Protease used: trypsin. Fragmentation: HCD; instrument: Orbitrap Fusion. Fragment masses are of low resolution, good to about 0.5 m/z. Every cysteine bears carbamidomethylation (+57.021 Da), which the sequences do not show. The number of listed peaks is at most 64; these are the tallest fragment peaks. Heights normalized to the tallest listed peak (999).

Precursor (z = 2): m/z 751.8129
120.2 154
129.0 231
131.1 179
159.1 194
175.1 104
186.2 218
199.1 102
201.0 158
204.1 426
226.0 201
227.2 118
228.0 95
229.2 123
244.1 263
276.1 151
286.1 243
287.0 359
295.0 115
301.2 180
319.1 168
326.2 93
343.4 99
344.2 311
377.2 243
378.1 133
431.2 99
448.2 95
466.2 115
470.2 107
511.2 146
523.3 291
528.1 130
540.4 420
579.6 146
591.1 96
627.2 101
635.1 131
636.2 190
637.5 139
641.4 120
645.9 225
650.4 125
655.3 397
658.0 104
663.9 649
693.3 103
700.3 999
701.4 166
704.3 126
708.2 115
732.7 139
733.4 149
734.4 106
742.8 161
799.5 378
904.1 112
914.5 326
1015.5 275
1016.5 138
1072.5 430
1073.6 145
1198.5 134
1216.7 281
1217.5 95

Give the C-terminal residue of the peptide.
Arginine, R.

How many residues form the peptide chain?
Its length is 13 residues.

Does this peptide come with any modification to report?
Yes. Modification(s): carbamylation on the N-terminus.

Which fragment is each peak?
m/z 175.1: y1+ +R
m/z 276.1: y2+ +T
m/z 377.2: y3+ +T
m/z 540.4: y4+ +Y
m/z 700.3: y5+ +C
m/z 799.5: y6+ +V
m/z 914.5: y7+ +D
m/z 1015.5: y8+ +T
m/z 1072.5: y9+ +G
m/z 1216.7: y11+ +GS
m/z 159.1: b1+ +[Carbamyl]-D
m/z 287.0: b2+ +Q
m/z 344.2: b3+ +G
m/z 431.2: b4+ +S
m/z 704.3: b7+ +GTD
m/z 523.3: y4-NH3+
m/z 663.9: y12-H2O++
m/z 326.2: b3-H2O+
m/z 470.2: b5-H2O+
m/z 131.1: a1+
m/z 742.8: prec-H2O++
m/z 701.4: y5+ isotope
m/z 1016.5: y8+ isotope
m/z 1073.6: y9+ isotope
m/z 1217.5: y11+ isotope

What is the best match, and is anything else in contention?
[Carbamyl]-DQGSGTDVCYTTR, probable

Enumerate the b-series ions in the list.
b1, b2, b3, b4 and b7.

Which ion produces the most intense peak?
m/z 700.3 is y5+: the last 5 residues (CYTTR), charge 1+.

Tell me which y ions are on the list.
y1, y2, y3, y4, y5, y6, y7, y8, y9 and y11.